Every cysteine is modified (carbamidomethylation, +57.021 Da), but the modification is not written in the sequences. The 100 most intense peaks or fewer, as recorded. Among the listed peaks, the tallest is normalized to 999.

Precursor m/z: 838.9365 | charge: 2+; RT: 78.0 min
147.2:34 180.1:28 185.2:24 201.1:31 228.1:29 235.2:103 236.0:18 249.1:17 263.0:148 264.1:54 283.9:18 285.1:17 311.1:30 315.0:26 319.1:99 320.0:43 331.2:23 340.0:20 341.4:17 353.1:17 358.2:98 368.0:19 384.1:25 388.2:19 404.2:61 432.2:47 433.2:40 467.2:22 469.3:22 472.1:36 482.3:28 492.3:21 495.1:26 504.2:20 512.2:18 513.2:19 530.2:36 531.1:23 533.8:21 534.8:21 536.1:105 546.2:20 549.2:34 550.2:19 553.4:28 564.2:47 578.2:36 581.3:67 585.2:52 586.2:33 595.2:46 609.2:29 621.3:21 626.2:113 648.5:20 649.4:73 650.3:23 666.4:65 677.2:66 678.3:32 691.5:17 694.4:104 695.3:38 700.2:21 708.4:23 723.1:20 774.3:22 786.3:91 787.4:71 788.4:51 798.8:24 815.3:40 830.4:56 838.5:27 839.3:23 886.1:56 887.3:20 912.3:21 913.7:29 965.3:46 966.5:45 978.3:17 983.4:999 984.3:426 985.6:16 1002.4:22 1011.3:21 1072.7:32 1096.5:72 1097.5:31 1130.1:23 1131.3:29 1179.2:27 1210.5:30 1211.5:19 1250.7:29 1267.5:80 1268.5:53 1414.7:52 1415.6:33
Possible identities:
1. VYFGNIPVSDLNPNK (0.99)
Modifications: none
Calculated monoisotopic mass: 1675.8570 Da
Bond coverage: 10 of 14
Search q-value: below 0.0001
Protein's organism: Filifactor alocis
Measured neutral mass: 1675.858 Da
Matched peaks: 147.2 [y(1)]; 235.2 [a(2)]; 263.0 [b(2)]; 358.2 [y(3)]; 467.2 [b(4)]; 472.1 [y(4)]; 564.2 [b(5)-NH3]; 581.3 [b(5)]; 585.2 [y(5)]; 677.2 [b(6)-NH3]; 678.3 [b(6)-NH3 13C]; 694.4 [b(6)]; 695.3 [b(6) 13C]; 700.2 [y(6)]; 774.3 [b(7)-NH3]; 983.4 [y(9)]; 984.3 [y(9) 13C]; 1096.5 [y(10)]; 1097.5 [y(10) 13C]; 1210.5 [y(11)]; 1211.5 [y(11) 13C]; 1267.5 [y(12)]; 1268.5 [y(12) 13C]; 1414.7 [y(13)]; 1415.6 [y(13) 13C]

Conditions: The sample originates from Filifactor alocis. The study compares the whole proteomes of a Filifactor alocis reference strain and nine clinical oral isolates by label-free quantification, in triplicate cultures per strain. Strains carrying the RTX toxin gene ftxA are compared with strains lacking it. Conditions of this sample: material: cells; medium: fastidious anaerobe agar; time: 3 days; extract: tryptic digest (PreOmics iST). The peptides result from digestion with trypsin. Fragmentation: HCD; instrument: Orbitrap Fusion. Fragment masses are of low resolution, good to about 0.5 m/z.